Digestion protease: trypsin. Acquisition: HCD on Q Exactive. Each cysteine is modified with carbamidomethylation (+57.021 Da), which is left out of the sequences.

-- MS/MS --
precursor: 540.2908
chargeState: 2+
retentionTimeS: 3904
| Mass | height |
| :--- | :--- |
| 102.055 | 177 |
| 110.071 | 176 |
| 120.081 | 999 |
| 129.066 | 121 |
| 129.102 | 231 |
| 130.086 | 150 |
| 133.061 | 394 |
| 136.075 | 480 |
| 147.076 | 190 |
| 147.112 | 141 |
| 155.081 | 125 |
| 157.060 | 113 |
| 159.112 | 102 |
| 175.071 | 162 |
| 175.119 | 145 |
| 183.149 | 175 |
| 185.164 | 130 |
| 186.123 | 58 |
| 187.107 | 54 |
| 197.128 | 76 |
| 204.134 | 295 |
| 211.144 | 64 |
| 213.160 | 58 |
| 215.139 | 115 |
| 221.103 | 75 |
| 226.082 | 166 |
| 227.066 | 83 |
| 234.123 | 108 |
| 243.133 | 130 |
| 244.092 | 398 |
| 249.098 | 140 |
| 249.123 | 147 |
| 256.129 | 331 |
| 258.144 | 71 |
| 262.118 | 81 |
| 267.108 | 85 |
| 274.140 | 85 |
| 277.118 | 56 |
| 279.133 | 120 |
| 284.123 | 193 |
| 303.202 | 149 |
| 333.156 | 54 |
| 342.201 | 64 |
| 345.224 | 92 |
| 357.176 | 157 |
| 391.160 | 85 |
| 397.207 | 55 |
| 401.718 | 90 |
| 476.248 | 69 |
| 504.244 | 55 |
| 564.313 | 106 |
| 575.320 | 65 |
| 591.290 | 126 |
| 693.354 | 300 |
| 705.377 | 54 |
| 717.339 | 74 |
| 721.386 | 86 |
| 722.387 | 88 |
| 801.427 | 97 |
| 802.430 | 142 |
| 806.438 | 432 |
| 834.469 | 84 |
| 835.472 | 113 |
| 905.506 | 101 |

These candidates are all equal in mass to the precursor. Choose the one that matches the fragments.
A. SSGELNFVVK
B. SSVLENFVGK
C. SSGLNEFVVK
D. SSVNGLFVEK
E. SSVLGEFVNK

The answer is B, SSVLENFVGK.

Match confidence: very high
Identified fragments:
147.112	y1
204.134	y2
303.202	y3
564.313	y5
693.354	y6
806.438	y7
905.506	y8
175.071	b2
274.140	b3
129.102	y1-H2O
130.086	y1-NH3
186.123	y2-H2O
187.107	y2-NH3
157.060	b2-H2O
256.129	b3-H2O
147.076	a2
342.201	VLE internal
391.160	ENF internal
102.055	immonium E
120.081	immonium F
Probably mixed in: DQLFANLEK (2+), giving b2 244.092, b3 357.176, b4 504.244, y6 721.386, y7 834.469